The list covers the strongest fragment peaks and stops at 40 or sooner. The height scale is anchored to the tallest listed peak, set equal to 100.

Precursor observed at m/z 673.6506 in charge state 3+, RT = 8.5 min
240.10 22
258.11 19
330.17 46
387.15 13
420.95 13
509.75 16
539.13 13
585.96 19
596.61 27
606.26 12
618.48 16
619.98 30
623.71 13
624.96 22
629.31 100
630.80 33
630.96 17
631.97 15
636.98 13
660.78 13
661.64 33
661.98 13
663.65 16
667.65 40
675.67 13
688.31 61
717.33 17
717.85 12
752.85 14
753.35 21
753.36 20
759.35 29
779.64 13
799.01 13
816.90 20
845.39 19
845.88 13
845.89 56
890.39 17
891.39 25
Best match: [+42.0106]-SQEKASSPSGKMDGEKPVD, 99%
PTMs: acetylation on the N-terminus | Elemental formula: C82H135N23O34S | Calculated monoisotopic mass: 2017.9262 Da | Matched intensity: 39% | Source protein: Threonine--tRNA ligase 1, cytoplasmic (Tars1, Q9D0R2) | Residues: 2-20 | Organism: Mus musculus
Annotated peaks: 240.10 (b2-H2O); 258.11 (b2); 330.17 (y3); 387.15 (b3); 509.75 (y9(2+)); 630.80 (b12(2+)); 667.65 (precursor-H2O(3+)); 688.31 (b13(2+)); 717.33 (y14(2+)); 752.85 (y15(2+)); 759.35 (y7); 816.90 (y16(2+)); 845.39 (b16(2+)); 890.39 (y8)

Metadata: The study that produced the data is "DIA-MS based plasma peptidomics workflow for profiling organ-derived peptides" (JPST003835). Species sampled: Mus musculus. Sample details: material: pancreas; extract: endogenous peptide extract. Take into account that no protease digestion was applied to these peptides. Mass spectrometer used: timsTOF HT.